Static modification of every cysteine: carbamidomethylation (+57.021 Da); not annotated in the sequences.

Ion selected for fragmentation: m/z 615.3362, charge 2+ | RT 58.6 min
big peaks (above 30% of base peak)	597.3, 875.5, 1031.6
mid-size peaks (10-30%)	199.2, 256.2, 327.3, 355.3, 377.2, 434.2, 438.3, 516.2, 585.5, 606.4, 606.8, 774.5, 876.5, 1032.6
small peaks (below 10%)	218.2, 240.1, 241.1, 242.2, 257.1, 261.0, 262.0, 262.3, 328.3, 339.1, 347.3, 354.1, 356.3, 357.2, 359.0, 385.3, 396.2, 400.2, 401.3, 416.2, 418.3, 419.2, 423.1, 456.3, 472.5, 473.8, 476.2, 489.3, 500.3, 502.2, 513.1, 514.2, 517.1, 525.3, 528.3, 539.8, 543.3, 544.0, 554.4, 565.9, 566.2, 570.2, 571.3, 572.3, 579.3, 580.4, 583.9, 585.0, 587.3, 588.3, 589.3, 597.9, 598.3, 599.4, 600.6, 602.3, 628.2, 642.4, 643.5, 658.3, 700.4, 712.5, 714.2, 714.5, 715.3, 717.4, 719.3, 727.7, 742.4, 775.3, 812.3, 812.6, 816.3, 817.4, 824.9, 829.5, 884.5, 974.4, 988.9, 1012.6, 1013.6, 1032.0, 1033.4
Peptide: VVGVTGDLAAEAK
Confidence in the match: very high
Alternatives: none
PTMs: none | Formula: C53H92N14O19 | Mass error: -6.9 ppm | Share of listed intensity explained: 50% | Bond coverage: 10 of 12 | Measured neutral mass: 1228.658 Da | Residues the ladder does not order: A12-K13
Annotation:
199.2  b2
218.2  y2
256.2  b3
327.3  a4
347.3  y3
355.3  b4
356.3  b4 M+1
400.2  y4-H2O
418.3  y4
438.3  b5-H2O
456.3  b5
489.3  y5
516.2  y11^2
602.3  y6
606.4  precursor-H2O^2
717.4  y7
774.5  y8
775.3  y8 M+1
875.5  y9
876.5  y9 M+1
1012.6  b11
1031.6  y11

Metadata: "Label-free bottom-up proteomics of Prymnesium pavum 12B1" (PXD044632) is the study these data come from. The origin of the sample is Prymnesium parvum. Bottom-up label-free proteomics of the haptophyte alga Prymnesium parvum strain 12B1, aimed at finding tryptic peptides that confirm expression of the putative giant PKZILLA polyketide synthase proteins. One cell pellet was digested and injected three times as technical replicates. Sample details: strain: 12B1; material: lyophilized cell pellet; extract: tryptic peptides (urea/SDS lysate). Digestion was done with trypsin. Measured on Orbitrap Fusion (CID). MS2 resolution: low (0.5 m/z tolerance).